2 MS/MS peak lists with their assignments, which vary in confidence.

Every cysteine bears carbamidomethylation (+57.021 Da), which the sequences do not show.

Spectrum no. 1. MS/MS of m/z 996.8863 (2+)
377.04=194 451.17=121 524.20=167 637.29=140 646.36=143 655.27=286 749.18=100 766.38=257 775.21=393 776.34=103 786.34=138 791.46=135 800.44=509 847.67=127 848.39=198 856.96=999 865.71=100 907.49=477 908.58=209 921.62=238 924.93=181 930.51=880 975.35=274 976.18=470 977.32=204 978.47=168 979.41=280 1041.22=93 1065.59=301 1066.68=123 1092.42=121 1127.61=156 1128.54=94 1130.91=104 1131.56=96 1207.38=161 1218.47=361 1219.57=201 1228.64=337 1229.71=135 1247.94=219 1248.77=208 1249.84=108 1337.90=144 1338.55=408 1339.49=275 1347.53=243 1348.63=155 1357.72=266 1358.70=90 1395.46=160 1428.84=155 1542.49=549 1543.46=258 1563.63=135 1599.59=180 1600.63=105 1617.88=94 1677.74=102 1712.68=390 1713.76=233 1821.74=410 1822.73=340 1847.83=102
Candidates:
* [+43.0058]-KEESEESDDDMGFGLFD - favoured
* K[+43.0058]EESEESDDDMGFGLFD - outside chance
Annotated peaks, taking the likeliest candidate:
451.17 → y4
637.29 → y6-H2O
646.36 → b5
655.27 → y6
775.21 → b6
776.34 → b6 isotope
786.34 → y7
800.44 → b14++
856.96 → b15++
930.51 → b16++
1092.42 → b9
1131.56 → y10
1207.38 → b10
1218.47 → y11
1219.57 → y11 isotope
1338.55 → b11
1339.49 → b11 isotope
1347.53 → y12
1348.63 → y12 isotope
1395.46 → b12
1542.49 → b13
1543.46 → b13 isotope
1563.63 → y14
1599.59 → b14
1600.63 → b14 isotope
1712.68 → b15
1713.76 → b15 isotope
1821.74 → y16
1822.73 → y16 isotope

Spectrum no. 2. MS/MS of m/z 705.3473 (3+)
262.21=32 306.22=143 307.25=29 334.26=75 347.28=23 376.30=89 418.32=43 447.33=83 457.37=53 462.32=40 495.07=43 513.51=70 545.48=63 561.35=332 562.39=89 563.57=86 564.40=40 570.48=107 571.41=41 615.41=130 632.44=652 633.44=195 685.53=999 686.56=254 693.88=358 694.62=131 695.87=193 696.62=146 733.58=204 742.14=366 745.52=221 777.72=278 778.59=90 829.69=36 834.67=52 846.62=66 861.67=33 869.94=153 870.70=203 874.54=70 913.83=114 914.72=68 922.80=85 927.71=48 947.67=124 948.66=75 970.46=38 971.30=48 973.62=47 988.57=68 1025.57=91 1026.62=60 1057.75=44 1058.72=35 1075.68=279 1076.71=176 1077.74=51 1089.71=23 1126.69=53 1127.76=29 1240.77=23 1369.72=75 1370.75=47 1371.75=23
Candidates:
* [+43.0058]-KVWLDPNETNEIANANSR - favoured
* K[+43.0058]VWLDPNETNEIANANSR - outside chance
Annotated peaks, taking the likeliest candidate:
262.21 → y2
376.30 → y3
447.33 → y4
457.37 → b3
495.07 → y9++
513.51 → b8++
545.48 → y10++
561.35 → y5
562.39 → y5 isotope
570.48 → b4
571.41 → b4 isotope
615.41 → y6-NH3
632.44 → y6
633.44 → y6 isotope
685.53 → b11++ or b5
742.14 → b12++
745.52 → y7
777.72 → b13++
829.69 → y15++
834.67 → b14++
869.94 → b15++
874.54 → y8
922.80 → y16++
988.57 → y9
1025.57 → b8
1026.62 → b8 isotope
1089.71 → y10
1126.69 → b9
1127.76 → b9 isotope
1240.77 → b10
1369.72 → b11
1370.75 → b11 isotope

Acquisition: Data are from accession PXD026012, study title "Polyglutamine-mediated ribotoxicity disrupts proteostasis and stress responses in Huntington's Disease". Species in the dataset: Homo sapiens and Mus musculus. The study asks how polyglutamine-expanded huntingtin disrupts translation, leading to ribosome pausing, collisions and eIF5A depletion in Huntington's disease models. Proteomics was done on isolated polysomes, including RNase-digested polysomes, and on detergent-resistant aggregate fractions from HD mouse brain and cultured cells. Digested with trypsin. Fragment m/z values are accurate only to about 0.5.